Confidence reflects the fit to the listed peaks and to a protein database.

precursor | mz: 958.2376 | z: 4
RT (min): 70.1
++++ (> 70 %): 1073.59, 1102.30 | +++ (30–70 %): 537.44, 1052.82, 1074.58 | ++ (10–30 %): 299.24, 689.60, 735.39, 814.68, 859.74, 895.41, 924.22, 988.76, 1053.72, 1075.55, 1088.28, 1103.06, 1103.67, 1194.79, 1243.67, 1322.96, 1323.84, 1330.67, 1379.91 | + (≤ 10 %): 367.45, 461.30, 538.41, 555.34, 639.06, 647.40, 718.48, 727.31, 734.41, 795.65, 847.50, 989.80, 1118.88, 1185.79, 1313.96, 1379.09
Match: AARPPLQWEKVTPDQEEQVPSISGLPEEAGELSGGK (prob. 99%)
Modified residues: none
Chemical formula: C167H265N45O58
Monoisotopic mass: 3828.9170 Da
Mass error: +1.1 ppm
Intensity explained: 74%
Bonds covered: 18 of 35
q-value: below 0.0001
From protein: Pleckstrin homology domain-containing family G member 3 (Plekhg3, Q4VAC9)
Species: Mus musculus
Precursor neutral mass: 3828.921 Da
Order not shown by the fragments: A1-R3, P4-Q7, W8-V11, P13-D14, P20-I22, P26-E27, G30-E31, L32-K36
Peak assignments: 1102.30: b19^2+ | 1073.59: y11 | 1052.82: b18^2+ | 537.44: y11^2+ | 1074.58: y11 13C | 814.68: y17^2+ | 1322.96: b24^2+ | 689.60: b12^2+ | 988.76: b17^2+ | 735.39: b19^3+ | 924.22: b16^2+ | 1330.67: y14 | 299.24: b3 | 859.74: b15^2+ | 1243.67: y13 | 647.40: y7 | 1379.09: b25^2+ | 847.50: y9 | 718.48: y8 | 639.06: b11^2+ | 795.65: b14^2+ | 734.41: b7 | 461.30: y5

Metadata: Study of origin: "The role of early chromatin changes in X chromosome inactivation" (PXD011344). In terms of species, the sample is from Mus musculus. Recorded for this sample: strain: TX1072 female embryonic stem cell line or derived clone; material: embryonic stem cell nuclear extract; extract: anti-FLAG immunoprecipitation, on-bead digest. The sample was digested using trypsin. Fragmentation: HCD; instrument: Orbitrap Fusion. Fragment tolerance: 0.5 m/z.